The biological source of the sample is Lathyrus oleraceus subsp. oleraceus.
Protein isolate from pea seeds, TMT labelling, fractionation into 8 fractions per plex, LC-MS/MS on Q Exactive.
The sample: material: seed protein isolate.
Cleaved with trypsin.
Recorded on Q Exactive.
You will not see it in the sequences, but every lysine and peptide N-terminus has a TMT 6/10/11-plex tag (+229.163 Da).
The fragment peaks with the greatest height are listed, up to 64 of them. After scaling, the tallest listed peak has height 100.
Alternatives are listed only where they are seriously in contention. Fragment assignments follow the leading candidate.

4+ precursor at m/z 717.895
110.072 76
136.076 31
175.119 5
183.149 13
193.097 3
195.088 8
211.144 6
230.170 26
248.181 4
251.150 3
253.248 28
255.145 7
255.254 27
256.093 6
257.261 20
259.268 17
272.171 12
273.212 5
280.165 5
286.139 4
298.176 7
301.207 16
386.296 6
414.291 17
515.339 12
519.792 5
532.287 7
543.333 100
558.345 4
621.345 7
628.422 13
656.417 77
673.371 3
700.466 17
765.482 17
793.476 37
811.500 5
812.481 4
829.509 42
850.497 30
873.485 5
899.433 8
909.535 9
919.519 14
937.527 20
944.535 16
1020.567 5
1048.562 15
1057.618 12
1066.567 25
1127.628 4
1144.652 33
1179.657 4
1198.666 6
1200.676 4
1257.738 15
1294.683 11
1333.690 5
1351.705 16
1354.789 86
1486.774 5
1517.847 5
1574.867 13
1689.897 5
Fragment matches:
- y1, 175.119
- y2, 272.171
- y4, 700.466
- y5, 829.509
- y6, 944.535
- y7, 1057.618
- y8, 1144.652
- y9, 1257.738
- y10, 1354.789
- y11, 1517.847
- y12, 1574.867
- y13, 1689.897
- b1, 301.207
- b2, 414.291
- b3, 543.333
- b4, 656.417
- b5, 793.476
- b6, 850.497
- b7, 937.527
- b8, 1066.567
- b9, 1179.657
- b10, 1294.683
- b11, 1351.705
- y2-NH3, 255.145
- y5-H2O, 811.500
- y5-NH3, 812.481
- y8-NH3, 1127.628
- b7-H2O, 919.519
- b8-H2O, 1048.562
- b11-H2O, 1333.690
- a1, 273.212
- a2, 386.296
- a3, 515.339
- a4, 628.422
- a5, 765.482
- a7, 909.535
- PL-CO internal, 183.149
- HG internal, 195.088
- PL internal, 211.144
- LH internal, 251.150
- PLS-H2O internal, 280.165
- LDG internal, 286.139
- PLS internal, 298.176
- EAK internal, 558.345
- DEAK internal, 673.371
- imm. H, 110.072
- imm. Y, 136.076
- tag ion, 230.170
Candidate: AIELHGSELDGYPLSIDEAKPR
Certainty: 99%
PTMs: only the fixed ones | Calculated monoisotopic mass: 2867.5435 Da | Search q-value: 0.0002 | Neutral mass: 2867.551 Da